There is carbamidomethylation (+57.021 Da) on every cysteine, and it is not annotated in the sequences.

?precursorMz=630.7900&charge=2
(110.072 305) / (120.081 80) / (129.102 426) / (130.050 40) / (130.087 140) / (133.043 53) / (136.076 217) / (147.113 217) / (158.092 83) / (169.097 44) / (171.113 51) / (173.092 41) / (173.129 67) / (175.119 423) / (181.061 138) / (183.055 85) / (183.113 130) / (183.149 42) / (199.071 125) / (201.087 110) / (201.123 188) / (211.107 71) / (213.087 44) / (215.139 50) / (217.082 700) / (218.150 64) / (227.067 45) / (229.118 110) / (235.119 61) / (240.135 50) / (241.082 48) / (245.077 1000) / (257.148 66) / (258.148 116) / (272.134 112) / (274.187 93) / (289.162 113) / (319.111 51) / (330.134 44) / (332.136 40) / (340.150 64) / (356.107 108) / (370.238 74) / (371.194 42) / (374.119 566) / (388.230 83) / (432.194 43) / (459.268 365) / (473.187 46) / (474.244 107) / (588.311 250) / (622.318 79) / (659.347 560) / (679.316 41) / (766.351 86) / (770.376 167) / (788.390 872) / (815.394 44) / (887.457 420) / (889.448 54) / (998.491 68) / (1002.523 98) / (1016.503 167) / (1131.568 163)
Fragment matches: 175.12 [y1 +R], 289.16 [y2 +N], 388.23 [y3 +V], 459.27 [y4 +A], 588.31 [y5 +E], 659.35 [y6 +A], 788.39 [y7 +E], 887.46 [y8 +V], 1016.50 [y9 +E], 245.08 [b2 +DE], 374.12 [b3 +E], 473.19 [b4 +V], 158.09 [y1-NH3], 272.13 [y2-NH3], 770.38 [y7-H2O], 998.49 [y9-H2O], 227.07 [b2-H2O], 356.11 [b3-H2O], 217.08 [a2], 171.11 [AV internal], 173.09 [EA-CO internal], 201.09 [EA internal], 201.12 [EV-CO internal], 211.11 [EV-H2O internal], 229.12 [EV internal], 371.19 [AEAV internal]
Sequences that fit:
  DEEVEAEAVNR, 99%
Mods: none
Elemental formula: C50H81N15O23
Calculated monoisotopic mass: 1259.5630 Da
Backbone bonds with an ion: 9 of 10
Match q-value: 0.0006
Precursor neutral mass: 1259.565 Da
Stretches of unproven order: D1-E2

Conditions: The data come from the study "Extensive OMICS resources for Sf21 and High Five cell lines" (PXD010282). Species in the dataset: Spodoptera frugiperda and Trichoplusia ni. Recorded for this sample: strain: Sf21; material: cells; extract: tryptic peptides, high pH reversed-phase prefractionated; method: MaxQuant Andromeda peak list, HCD FTMS. Enzyme: trypsin. Peaks come from MaxQuant's processed lists, in which most multiply charged fragments are given as 1+.